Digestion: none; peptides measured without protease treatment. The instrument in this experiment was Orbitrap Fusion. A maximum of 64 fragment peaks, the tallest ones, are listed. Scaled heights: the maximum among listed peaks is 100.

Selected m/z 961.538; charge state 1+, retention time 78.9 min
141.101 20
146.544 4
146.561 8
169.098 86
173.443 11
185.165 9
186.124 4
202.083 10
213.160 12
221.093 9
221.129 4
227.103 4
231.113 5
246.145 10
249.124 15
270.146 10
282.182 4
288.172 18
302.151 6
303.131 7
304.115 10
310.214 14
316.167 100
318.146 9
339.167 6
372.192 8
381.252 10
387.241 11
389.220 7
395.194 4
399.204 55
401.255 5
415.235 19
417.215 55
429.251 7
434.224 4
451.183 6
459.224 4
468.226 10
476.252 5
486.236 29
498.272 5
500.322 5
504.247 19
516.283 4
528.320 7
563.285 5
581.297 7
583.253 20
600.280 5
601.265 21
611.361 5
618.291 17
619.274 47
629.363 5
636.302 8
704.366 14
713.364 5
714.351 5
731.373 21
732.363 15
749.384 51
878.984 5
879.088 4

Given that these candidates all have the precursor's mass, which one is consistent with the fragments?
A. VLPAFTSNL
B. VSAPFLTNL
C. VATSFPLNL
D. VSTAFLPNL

The answer is A. For the b and y ions, the match counts are 9 for A, 1 for B, 1 for C and 1 for D.

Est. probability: 0.99
Ion assignments: 185.165 = a2, 213.160 = b2, 246.145 = y2, 310.214 = b3, 381.252 = b4, 434.224 = y4, 500.322 = a5, 528.320 = b5, 563.285 = y5-H2O, 581.297 = y5, 611.361 = b6-H2O, 629.363 = b6, 731.373 = y7-H2O, 732.363 = y7-NH3, 749.384 = y7